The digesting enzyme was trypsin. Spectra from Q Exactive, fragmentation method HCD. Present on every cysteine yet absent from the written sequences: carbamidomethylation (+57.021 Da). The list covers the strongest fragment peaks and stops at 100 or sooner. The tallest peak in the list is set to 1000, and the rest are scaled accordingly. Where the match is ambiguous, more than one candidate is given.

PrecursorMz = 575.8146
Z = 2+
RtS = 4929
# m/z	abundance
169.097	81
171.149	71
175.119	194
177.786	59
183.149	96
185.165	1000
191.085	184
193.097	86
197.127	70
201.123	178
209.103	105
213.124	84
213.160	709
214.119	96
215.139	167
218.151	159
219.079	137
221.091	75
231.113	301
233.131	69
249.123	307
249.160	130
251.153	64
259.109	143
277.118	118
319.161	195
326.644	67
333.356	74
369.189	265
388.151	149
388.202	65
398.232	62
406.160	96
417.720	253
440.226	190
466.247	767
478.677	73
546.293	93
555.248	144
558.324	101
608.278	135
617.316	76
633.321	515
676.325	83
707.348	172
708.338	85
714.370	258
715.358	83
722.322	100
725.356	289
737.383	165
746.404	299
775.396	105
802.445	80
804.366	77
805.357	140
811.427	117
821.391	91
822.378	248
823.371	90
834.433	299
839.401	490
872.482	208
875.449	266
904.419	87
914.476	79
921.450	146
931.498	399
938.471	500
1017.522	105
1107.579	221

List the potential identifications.
- LVVNGLDAHNV 0.99

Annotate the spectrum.
185.165 a2; 213.160 b2; 214.119 y2-H2O; 369.189 y3; 440.226 y4; 555.248 y5; 707.348 y7-H2O; 708.338 y7-NH3; 725.356 y7; 821.391 y8-H2O; 822.378 y8-NH3; 839.401 y8; 921.450 y9-NH3; 938.471 y9

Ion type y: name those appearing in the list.
y3, y4, y5, y7, y8 and y9.

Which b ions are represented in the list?
b2.